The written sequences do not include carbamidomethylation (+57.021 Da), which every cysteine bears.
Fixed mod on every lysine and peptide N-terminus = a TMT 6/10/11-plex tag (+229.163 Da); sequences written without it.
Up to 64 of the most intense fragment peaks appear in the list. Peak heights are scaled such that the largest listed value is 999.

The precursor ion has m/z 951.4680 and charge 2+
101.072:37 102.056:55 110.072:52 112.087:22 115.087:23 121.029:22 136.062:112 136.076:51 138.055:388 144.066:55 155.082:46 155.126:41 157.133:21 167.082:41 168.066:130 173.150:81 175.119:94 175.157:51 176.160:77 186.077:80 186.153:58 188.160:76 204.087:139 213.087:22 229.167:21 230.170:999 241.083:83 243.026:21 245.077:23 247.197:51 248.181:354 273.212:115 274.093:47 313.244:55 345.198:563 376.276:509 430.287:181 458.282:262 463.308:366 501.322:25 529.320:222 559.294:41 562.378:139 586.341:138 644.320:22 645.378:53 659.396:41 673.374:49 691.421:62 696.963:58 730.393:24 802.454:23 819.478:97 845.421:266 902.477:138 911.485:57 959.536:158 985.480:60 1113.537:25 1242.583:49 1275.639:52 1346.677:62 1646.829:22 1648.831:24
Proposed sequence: DIAGSGDGT(ph)QEVSK 99%
PTMs: phosphorylation on T9 | Formula: C70[13C]8H131N18[15N]2O32P | Calculated monoisotopic mass: 1900.9185 Da | Intensity explained: 61% | From protein: SAFB-like transcription modulator (SLTM, Q9NWH9) | Residues: 197-210 | Organism: Homo sapiens
Peak labels: 101.072 -> immonium Q, 102.056 -> immonium E, 230.170 -> whole tag, 345.198 -> b1, 376.276 -> y1, 430.287 -> a2, 458.282 -> b2, 463.308 -> y2, 501.322 -> a3, 529.320 -> b3, 562.378 -> y3, 586.341 -> b4, 645.378 -> a5, 673.374 -> b5, 691.421 -> y4, 730.393 -> b6, 802.454 -> y5-NH3, 819.478 -> y5, 845.421 -> b7, 959.536 -> y7-H3PO4, 985.480 -> b9-H3PO4, 1113.537 -> b10-H3PO4, 1242.583 -> b11-H3PO4, 1275.639 -> y11-H3PO4, 1346.677 -> y12-H3PO4

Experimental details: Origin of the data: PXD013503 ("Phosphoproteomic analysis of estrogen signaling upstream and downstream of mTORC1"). Organism(s): Homo sapiens. The sample: strain: MCF-7; material: cells; mixed conditions: estrogen; estrogen plus rapamycin. Which instrument? Q Exactive.